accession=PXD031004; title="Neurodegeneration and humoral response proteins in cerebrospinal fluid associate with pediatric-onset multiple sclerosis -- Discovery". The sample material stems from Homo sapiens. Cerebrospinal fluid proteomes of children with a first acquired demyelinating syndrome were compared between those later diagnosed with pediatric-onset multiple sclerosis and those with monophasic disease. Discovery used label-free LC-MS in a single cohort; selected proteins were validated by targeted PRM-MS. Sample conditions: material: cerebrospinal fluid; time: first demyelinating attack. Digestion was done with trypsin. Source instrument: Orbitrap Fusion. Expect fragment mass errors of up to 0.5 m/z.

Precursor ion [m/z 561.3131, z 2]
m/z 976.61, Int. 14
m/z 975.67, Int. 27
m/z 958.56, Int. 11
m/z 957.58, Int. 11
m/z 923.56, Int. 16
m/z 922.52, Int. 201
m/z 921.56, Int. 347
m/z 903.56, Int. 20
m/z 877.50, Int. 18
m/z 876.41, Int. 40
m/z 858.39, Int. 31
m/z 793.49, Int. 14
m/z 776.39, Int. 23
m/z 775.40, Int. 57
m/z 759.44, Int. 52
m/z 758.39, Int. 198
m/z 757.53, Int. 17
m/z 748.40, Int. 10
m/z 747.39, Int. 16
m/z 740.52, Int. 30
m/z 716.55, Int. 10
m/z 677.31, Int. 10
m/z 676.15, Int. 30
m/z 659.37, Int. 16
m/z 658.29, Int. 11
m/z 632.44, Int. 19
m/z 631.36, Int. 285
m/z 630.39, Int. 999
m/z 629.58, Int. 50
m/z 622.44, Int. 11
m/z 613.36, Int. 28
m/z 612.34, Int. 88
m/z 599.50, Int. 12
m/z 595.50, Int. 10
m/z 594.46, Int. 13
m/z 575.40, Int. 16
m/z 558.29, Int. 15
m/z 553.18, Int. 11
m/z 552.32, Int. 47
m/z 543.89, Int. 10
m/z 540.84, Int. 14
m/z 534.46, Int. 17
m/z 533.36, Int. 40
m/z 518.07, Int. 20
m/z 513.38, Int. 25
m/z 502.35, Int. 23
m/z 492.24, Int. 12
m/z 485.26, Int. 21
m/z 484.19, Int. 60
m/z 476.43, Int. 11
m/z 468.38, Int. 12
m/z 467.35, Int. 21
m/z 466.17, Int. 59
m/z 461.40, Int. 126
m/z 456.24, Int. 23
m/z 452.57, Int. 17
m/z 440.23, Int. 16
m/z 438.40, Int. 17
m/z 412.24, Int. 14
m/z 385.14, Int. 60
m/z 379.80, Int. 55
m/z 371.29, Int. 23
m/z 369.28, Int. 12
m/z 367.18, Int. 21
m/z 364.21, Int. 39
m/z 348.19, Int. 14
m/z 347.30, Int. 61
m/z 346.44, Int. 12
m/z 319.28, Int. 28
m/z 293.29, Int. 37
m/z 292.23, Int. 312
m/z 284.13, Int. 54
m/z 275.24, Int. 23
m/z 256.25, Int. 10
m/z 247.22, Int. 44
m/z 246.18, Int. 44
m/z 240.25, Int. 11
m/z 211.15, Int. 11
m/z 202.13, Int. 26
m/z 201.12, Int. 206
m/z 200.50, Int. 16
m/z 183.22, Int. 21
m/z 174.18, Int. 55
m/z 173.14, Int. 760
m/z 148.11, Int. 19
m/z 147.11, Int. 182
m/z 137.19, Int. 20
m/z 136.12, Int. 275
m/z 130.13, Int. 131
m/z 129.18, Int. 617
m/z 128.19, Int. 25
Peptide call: SIYKPGQ(+0.98)TVK [0.99]
Formula: C51H84N12O16
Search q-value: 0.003
From protein: Alpha-2-macroglobulin (A2M, P01023)
Position in protein: 136-145
Measured neutral mass: 1120.612 Da
Stretches of unproven order: S1-I2, G6-Q7
Annotated peaks:
ion	m/z
y1	147.11
y2	246.18
y3	347.30
y5	533.36
y6	630.39
y8	921.56
y8(2+)	461.40
b2	201.12
b3	364.21
b7	775.40
b8	876.41
y1-H2O	129.18
y6-H2O	612.34
y7-H2O	740.52
b2-H2O	183.22
b8-H2O	858.39
a2	173.14
y7 or b7-NH3	758.39
p-H2O(2+)	552.32
imm Y	136.12
y5 iso1	534.46
y6 iso1	631.36
b7 iso1	776.39
b8 iso1	877.50
y8 iso1	922.52